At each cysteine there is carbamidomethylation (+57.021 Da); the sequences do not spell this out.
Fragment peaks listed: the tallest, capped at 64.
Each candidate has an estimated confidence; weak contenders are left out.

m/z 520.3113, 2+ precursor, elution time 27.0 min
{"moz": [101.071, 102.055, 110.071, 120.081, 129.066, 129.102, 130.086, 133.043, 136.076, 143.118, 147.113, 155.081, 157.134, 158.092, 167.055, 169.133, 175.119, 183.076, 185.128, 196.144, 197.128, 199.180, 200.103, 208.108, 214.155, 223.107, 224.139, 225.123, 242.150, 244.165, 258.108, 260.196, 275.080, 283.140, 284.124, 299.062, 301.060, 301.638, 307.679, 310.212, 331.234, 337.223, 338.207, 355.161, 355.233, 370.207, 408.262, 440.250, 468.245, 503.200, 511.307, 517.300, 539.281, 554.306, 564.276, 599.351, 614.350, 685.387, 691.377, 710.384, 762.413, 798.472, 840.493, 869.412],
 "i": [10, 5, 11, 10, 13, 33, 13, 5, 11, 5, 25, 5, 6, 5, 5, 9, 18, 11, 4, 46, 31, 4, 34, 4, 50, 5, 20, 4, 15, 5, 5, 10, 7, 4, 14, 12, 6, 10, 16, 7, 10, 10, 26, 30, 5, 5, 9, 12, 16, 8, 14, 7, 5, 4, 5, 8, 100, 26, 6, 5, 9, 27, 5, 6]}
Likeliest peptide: QILAPGEALK (99%)
Chemical formula: C47H82N12O14
Theoretical neutral mass: 1038.6073 Da
Intensity explained: 61%
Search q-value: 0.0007
Stretches of unproven order: Q1-I2, G6-E7
Marked peaks:
147.113 y1
260.196 y2
331.234 y3
517.300 y5
614.350 y6
307.679 y6++
685.387 y7
798.472 y8
242.150 b2
355.233 b3
129.102 y1-H2O
130.086 y1-NH3
224.139 b2-H2O
225.123 b2-NH3
337.223 b3-H2O
338.207 b3-NH3
408.262 b4-H2O
691.377 b7-H2O
762.413 b8-H2O
101.071 a1
214.155 a2
511.307 precursor-H2O++
155.081 int. PG
157.134 int. LA-CO
185.128 int. LA
258.108 int. GEA
284.124 int. PGE
355.161 int. APGE
468.245 int. PGEAL
102.055 Imm-E

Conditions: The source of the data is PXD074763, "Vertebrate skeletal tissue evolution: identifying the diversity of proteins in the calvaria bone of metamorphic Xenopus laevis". The material is from Xenopus laevis. The study characterises the protein composition of calvaria (frontoparietal) bone from metamorphic Xenopus laevis tadpoles, to compare variation between sister proteins produced by gene duplication. Bone matrix proteins were extracted sequentially with guanidine (E1) and then EDTA (E2) and analysed by shotgun proteomics. Conditions of this sample: material: calvaria bone (frontoparietal); time: stage NF60 (metamorphic tadpole). Proteolysis was carried out with trypsin. For these measurements the instrument was Q Exactive HF-X and fragmentation was done by HCD.